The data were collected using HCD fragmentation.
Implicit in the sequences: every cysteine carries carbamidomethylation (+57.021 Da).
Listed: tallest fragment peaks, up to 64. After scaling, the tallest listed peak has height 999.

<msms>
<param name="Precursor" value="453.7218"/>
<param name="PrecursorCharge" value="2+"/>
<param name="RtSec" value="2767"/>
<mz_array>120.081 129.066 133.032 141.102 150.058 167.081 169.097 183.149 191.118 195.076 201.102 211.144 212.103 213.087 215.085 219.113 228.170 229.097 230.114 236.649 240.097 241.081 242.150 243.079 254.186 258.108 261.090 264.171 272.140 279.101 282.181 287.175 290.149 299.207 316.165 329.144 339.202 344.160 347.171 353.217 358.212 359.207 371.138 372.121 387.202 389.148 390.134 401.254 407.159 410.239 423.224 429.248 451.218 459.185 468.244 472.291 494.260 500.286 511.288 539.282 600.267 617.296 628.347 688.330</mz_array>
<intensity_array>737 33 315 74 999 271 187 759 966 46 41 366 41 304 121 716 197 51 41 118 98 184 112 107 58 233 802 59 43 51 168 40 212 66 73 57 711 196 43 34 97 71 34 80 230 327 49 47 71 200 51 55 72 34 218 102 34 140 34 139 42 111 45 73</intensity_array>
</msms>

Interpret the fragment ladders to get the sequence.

Charge 2+ and m/z 453.7218 put the neutral mass of the precursor at 905.429 Da.

Beginning at water plus a proton (19.018), read the y ions from the C-terminus:
y1 150.058: +131.040 = M
y2 279.101: +129.043 = E
y3 407.159: +128.058 = Q
y5 617.296: +210.137 = a gap consistent with L/I + P
y6 688.330: +71.034 = A
MH+ minus the last y ion: 218.11 = a gap consistent with A + F

We read the b series from the N-terminus, starting from a proton (1.007):
b2 219.113: +218.106 = a gap consistent with A + F
b3 290.149: +71.036 = A
b4 387.202: +97.053 = P
b5 500.286: +113.084 = L/I
b6 628.347: +128.061 = Q
The whole peptide (MH+ - H2O) lies 260.08 above the last b ion, matching a gap consistent with E + M

These steps get as far as <gap 218.106>APLQEM, leaving the gaps open. I and L are not distinguished.

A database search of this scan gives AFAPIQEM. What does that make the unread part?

AF weighs 218.106, for the gap of 218.106.
Whole peptide: calculated 905.432 Da, measured 905.429.

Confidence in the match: firm, 99%
Explained peaks:
120.081	immonium F
141.102	internal AP-CO
150.058	y(1)+
169.097	internal AP
183.149	internal PI-CO
191.118	a(2)+
201.102	b(2)-H2O+
211.144	internal PI
219.113	b(2)+
230.114	internal QE-CO
240.097	internal QE-H2O
242.150	internal IQ
258.108	internal QE
261.090	y(2)-H2O+
272.140	b(3)-H2O+
279.101	y(2)+
282.181	internal API
290.149	b(3)+
316.165	internal FAP
339.202	internal PIQ
359.207	a(4)+
387.202	b(4)+
389.148	y(3)-H2O+
390.134	y(3)-NH3+
407.159	y(3)+
410.239	internal APIQ
429.248	internal FAPI
468.244	internal PIQE
472.291	a(5)+
500.286	b(5)+
600.267	y(5)-NH3+
617.296	y(5)+
628.347	b(6)+
688.330	y(6)+